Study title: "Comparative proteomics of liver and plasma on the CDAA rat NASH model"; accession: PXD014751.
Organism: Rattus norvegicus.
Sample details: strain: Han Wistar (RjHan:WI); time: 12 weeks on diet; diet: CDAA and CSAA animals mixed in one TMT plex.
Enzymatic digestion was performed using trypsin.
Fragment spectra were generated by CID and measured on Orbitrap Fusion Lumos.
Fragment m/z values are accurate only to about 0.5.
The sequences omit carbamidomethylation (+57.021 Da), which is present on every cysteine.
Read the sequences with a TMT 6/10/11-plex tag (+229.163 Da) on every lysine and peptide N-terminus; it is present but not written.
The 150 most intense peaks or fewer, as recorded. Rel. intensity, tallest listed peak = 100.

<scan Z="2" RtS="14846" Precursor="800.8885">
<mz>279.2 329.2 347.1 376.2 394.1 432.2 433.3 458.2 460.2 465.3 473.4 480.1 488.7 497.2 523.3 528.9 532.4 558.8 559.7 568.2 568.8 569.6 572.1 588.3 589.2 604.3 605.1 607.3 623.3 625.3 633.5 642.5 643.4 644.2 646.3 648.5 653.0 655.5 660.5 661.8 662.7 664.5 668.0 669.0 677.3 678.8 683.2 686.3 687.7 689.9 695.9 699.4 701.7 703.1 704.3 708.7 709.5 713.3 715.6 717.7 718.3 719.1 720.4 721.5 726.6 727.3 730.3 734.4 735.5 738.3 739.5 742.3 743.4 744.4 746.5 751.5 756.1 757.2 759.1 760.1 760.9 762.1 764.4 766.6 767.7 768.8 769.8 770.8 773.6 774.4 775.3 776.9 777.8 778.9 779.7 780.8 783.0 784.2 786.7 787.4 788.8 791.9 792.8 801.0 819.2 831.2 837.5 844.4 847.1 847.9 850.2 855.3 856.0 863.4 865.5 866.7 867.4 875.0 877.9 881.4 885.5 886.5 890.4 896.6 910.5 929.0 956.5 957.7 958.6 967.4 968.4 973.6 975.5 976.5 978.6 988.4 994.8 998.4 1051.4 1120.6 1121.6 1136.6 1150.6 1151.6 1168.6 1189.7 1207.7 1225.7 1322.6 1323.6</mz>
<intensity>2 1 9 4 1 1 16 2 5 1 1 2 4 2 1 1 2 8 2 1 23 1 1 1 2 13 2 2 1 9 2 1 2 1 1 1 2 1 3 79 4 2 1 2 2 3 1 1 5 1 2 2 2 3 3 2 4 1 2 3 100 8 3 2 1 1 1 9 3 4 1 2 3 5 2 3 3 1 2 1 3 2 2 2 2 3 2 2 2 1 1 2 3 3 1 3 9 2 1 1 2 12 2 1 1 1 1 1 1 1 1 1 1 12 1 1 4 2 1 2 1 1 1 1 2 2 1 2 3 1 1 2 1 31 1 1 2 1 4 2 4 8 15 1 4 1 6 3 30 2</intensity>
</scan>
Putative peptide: VEFEELCADLF (99%)
PTMs: only the fixed ones | Calculated mass: 1599.7694 Da | Precursor mass error: -4.3 ppm | Bonds covered: 6 of 10 | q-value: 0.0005 | Source protein: Hypoxia up-regulated protein 1 (Hyou1, Q63617) | Position in protein: 346-356 | Organism: Rattus norvegicus | Precursor neutral mass: 1599.762 Da | Peptide ends: one end was not made by the enzyme | Order not fixed by the main ion series: V1-E4, L10-F11
Annotated peaks:
y3-H2O 376.2
y5-H2O 607.3
y5 625.3
y6-H2O 720.4
y6-H2O M+1 721.5
b4 734.4
b4 M+1 735.5
y6 738.3
y6 M+1 739.5
precursor-H2O++ 791.9
b5 863.4
y7 867.4
b6-H2O 958.6
b6 976.5
b7 1136.6
b8 1207.7
b9 1322.6
b9 M+1 1323.6